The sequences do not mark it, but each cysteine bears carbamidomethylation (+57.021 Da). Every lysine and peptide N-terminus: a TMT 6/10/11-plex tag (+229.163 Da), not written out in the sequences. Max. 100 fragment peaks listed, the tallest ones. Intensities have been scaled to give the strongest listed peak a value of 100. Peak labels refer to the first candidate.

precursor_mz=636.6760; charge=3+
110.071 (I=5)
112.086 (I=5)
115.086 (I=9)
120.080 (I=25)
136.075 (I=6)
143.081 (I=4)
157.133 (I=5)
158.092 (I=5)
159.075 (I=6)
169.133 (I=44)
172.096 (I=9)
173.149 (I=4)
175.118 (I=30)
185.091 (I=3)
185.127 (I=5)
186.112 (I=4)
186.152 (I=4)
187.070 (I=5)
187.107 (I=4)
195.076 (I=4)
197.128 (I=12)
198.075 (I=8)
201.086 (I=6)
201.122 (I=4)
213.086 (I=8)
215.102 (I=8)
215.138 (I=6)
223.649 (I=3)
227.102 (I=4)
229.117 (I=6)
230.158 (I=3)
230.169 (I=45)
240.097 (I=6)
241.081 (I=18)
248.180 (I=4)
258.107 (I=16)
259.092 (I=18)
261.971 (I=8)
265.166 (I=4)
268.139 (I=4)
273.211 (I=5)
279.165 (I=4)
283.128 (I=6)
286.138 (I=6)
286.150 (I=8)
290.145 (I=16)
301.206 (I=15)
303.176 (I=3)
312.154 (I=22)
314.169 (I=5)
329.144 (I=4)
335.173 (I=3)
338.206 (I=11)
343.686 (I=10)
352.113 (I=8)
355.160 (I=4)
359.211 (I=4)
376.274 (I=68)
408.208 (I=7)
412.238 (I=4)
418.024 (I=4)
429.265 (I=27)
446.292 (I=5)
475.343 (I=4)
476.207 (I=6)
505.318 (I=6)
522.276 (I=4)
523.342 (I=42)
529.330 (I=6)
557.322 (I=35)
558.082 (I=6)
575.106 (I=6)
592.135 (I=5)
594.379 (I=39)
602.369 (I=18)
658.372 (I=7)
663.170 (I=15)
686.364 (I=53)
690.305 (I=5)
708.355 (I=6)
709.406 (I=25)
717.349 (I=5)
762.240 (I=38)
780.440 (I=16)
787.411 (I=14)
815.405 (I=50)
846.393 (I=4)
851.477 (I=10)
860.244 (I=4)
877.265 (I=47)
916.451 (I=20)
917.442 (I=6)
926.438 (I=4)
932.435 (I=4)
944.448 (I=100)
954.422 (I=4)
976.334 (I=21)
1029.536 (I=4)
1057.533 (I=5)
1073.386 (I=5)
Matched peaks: 376.27 y(1) +K | 523.34 y(2) +F | 594.38 y(3) +A | 709.41 y(4) +D | 780.44 y(5) +A | 851.48 y(6) +A | 301.21 b(1) +A | 429.27 b(2) +Q | 557.32 b(3) +Q | 686.36 b(4) +E | 815.41 b(5) +Q(deam) | 944.45 b(6) +E | 1057.53 b(7) +L | 412.24 b(2)-17 | 926.44 b(6)-18 | 273.21 a(1) | 529.33 a(3) | 658.37 a(4) | 787.41 a(5) | 916.45 a(6) | 1029.54 a(7) | 115.09 AA-28 internal | 143.08 AA internal | 157.13 LA-28 internal | 159.08 AD-28 internal | 185.13 LA internal | 187.07 AD internal | 240.10 QE-18 internal | 241.08 EQ(deam)-18 internal | 258.11 QE internal | 259.09 EQ(deam) internal | 314.17 ELA internal | 329.14 AADA internal | 120.08 immonium F | 230.17 whole tag
Peptide call: AQQEQ(deam)ELAADAFK - 99%
Chemical formula: C78[13C]8H136N18[15N]2O28
Calculated mass: 1907.0042 Da
Intensity explained: 56%
Cleavages seen: 12 of 12
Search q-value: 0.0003
Source protein: Glucosidase 2 subunit beta (PRKCSH, P14314)
Taxon: Homo sapiens
Neutral mass: 1907.006 Da
Stretches of unproven order: none

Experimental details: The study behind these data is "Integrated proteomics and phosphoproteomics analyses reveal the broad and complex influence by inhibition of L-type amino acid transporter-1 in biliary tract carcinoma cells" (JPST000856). The sample was obtained from Homo sapiens. The proteins had been digested by trypsin. The experiment used Q Exactive as its mass spectrometer.